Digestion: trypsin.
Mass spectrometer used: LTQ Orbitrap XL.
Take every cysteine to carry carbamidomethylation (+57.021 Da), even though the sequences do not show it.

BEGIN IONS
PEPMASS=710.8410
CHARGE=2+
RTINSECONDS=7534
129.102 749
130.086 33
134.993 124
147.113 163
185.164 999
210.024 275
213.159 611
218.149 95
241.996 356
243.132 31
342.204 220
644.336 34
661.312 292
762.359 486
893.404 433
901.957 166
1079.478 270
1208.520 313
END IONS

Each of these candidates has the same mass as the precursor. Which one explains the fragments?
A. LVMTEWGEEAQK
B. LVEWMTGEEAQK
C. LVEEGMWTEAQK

Which one? B, LVEWMTGEEAQK.

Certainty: 0.98
Peak identities: 129.10 is y1-H2O, 130.09 is y1-NH3, 147.11 is y1, 185.16 is a2, 213.16 is b2, 342.20 is b3, 661.31 is y6, 762.36 is y7, 893.40 is y8, 1079.48 is y9, 1208.52 is y10